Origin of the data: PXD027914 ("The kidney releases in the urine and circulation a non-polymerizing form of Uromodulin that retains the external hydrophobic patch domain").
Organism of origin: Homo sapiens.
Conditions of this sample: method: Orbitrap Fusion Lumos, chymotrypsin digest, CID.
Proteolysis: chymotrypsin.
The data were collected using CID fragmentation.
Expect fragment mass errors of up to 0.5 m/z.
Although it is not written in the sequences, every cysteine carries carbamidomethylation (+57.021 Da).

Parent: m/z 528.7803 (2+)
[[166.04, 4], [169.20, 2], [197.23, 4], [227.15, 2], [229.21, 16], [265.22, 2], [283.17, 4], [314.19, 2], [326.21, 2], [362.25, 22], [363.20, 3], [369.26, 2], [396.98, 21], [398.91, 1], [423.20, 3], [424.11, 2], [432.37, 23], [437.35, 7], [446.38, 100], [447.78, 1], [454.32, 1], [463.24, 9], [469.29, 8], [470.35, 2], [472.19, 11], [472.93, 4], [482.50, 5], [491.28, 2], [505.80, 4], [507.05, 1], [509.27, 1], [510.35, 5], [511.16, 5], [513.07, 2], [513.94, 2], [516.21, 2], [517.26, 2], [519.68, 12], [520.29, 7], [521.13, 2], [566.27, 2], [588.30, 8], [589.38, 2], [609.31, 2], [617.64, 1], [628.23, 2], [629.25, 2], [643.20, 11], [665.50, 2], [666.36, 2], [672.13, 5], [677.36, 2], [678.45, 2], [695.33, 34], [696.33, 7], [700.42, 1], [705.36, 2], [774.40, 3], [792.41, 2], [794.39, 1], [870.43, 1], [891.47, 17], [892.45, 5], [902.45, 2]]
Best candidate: GPKWPEPVF
Reliability: 0.99
Modifications: none
Chemical formula: C53H73N11O12
Precursor mass error: +1.9 ppm
Share of listed intensity explained: 59%
Cleavages seen: 5 of 8
Protein: Mannan-binding lectin serine protease 2 (MASP2, O00187)
Observed mass: 1055.546 Da
Fragment assignments: 166.04 [y1] | 283.17 [b3] | 362.25 [y3] | 363.20 [y3 M+1] | 396.98 [b7++] | 446.38 [b8++] | 469.29 [b4] | 470.35 [b4 M+1] | 519.68 [p-H2O++] | 588.30 [y5] | 589.38 [y5 M+1] | 677.36 [b6-H2O] | 695.33 [b6] | 696.33 [b6 M+1] | 891.47 [b8] | 892.45 [b8 M+1]